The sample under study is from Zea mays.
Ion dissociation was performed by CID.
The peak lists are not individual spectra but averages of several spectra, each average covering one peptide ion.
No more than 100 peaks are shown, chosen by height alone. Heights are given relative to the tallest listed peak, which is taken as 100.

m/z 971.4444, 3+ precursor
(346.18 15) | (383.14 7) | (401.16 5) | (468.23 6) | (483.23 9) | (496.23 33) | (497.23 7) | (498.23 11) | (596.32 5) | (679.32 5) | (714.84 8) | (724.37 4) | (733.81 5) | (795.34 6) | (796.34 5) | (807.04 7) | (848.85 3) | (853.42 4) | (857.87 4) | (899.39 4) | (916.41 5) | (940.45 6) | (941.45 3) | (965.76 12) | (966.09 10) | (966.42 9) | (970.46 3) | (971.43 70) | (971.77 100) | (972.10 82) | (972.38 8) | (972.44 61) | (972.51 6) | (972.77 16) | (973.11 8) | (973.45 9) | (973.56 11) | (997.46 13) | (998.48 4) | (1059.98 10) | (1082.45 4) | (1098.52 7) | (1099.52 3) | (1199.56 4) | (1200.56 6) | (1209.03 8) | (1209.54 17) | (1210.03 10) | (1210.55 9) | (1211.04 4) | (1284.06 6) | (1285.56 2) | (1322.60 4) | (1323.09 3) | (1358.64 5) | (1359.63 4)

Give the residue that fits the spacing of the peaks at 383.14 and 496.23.
gap=113.09; residue=leucine or isoleucine (L/I); residue mass=113.08

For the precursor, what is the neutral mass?
Result 2911.311 Da; calc: (m/z − 1.00728) × 3.

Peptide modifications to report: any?
Yes. Modification(s): deamidation on N7.

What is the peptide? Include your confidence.
HMNIPSN[Deamidated]GASATSGSAAGTTTGSEGAIHGNR
Conf.: confident
Next best: nothing close

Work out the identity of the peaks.
parent³⁺ isotope	971.77
parent³⁺ 2nd isotope	972.10
parent³⁺	971.43
parent³⁺ 3rd isotope	972.44
b4	496.23
y27²⁺ isotope	1209.54
y3	346.18
y10	997.46
parent-NH3³⁺	965.76
y27²⁺ 2nd isotope	1210.03
parent-NH3³⁺ isotope	966.09
y4	483.23
y27²⁺ 3rd isotope	1210.55
parent-NH3³⁺ 2nd isotope	966.42
y15²⁺	714.84
y27²⁺	1209.03
b4 isotope	497.23
y11	1098.52
b3	383.14
b28²⁺	1284.06
b7	795.34
y12 isotope	1200.56
y9	940.45
a4	468.23
y14²⁺	679.32
b16-H2O²⁺	733.81
y20²⁺	916.41
b7 isotope	796.34
y5	596.32
y29²⁺	1322.60
y10 isotope	998.48
y8	853.42
b20-NH3²⁺	899.39
y12	1199.56
y7	724.37
y11 isotope	1099.52
y9 isotope	941.45
b19-NH3²⁺	848.85
y29²⁺ isotope	1323.09

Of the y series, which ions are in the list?
y3, y4, y5, y7, y8, y9, y10, y11, y12, y14, y15, y20, y27 and y29.

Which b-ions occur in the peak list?
b3, b4, b7 and b28.

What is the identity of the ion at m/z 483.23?
Assignment for m/z 483.23: y4, i.e. the last 4 residues (HGNR), charge 1+.